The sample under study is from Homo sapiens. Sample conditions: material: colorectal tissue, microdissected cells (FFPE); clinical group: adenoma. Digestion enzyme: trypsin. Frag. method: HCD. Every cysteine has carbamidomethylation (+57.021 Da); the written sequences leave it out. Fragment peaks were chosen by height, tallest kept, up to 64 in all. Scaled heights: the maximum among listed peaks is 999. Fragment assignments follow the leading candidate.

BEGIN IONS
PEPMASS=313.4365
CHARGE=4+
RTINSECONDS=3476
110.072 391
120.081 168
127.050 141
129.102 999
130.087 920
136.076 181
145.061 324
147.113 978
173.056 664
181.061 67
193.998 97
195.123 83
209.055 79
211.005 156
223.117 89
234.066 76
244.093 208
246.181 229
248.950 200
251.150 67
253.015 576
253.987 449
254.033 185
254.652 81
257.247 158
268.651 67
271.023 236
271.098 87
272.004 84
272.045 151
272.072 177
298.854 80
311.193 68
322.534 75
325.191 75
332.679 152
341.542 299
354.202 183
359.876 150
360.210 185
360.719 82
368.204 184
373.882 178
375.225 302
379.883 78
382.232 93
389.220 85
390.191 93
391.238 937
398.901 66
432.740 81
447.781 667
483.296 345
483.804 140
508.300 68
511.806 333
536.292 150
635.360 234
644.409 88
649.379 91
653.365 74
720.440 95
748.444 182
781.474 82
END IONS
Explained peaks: [(147.11, "y1 +K"), (246.18, "y2 +V"), (644.41, "y5 +REL"), (781.47, "y6 +H"), (391.24, "y6^2"), (447.78, "y7^2 +L"), (298.85, "y7^3"), (483.30, "y8^2 +A"), (322.53, "y8^3"), (511.81, "y9^2 +G"), (341.54, "y9^3"), (379.88, "y10^3 +D"), (129.10, "y1-18"), (130.09, "y1-17"), (382.23, "y6-18^2"), (244.09, "internal DGA"), (536.29, "internal LHRE"), (110.07, "imm(H)")]
Peptide: IDGALHRELVK
ID confidence: 99%
Modified residues: none | Elemental formula: C55H95N17O16 | Theoretical neutral mass: 1249.7143 Da | Taxon: Homo sapiens | Observed mass: 1249.717 Da